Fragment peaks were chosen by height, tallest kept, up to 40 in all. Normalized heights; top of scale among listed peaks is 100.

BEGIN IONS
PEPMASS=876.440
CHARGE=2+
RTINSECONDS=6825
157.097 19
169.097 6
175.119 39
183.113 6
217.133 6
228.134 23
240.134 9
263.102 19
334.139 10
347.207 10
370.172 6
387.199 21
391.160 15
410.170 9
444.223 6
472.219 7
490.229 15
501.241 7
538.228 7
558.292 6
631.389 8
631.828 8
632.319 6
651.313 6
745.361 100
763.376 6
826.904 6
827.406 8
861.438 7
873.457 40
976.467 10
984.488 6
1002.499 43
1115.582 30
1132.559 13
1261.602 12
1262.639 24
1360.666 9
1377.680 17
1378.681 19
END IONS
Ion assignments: y1+ +R = 175.119 | y3+ +PD = 387.199 | y4+ +N = 501.241 | y6+ +PF = 745.361 | y7+ +K = 873.457 | y8+ +E = 1002.499 | y9+ +L = 1115.582 | y9++ = 558.292 | y10+ +F = 1262.639 | y10++ = 631.828 | y11+ +D = 1377.680 | y14++ +GAF = 826.904 | b2+ +VG = 157.097 | b3+ +A = 228.134 | b5+ +FD = 490.229 | y3-NH3+ = 370.172 | y8-H2O+ = 984.488 | b5-H2O+ = 472.219 | internal FD = 263.102 | internal AFD = 334.139 | internal GAFD = 391.160 | internal FDF = 410.170 | y14++ isotope = 827.406 | y11+ isotope = 1378.681
Proposed sequence: VGAFDFLEKPFNPDR (prob. 99%)
Modified residues: none | Calculated monoisotopic mass: 1750.8679 Da | Intensity explained: 80% | Bonds covered: 12 of 14 | Observed mass: 1750.865 Da | Stretches of unproven order: P10-F11, P13-D14
Probable second peptide in the scan: VNDGPFEGFDGMVEGVDDDSQKLR (3+, m/z 876.06): y5+ = 631.389 | y7+ = 861.438 | y8+ = 976.467 | y10+ = 1132.559 | y11+ = 1261.602 | y12+ = 1360.666

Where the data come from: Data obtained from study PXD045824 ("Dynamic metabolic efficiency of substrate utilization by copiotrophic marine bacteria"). Organisms in this study: Alteromonas macleodii and Ruegeria pomeroyi DSS-3. Experimental condition: strain: DSS-3; material: cells; medium: glucose + acetate. enzyme=trypsin. The mass spectrometer was Orbitrap Fusion.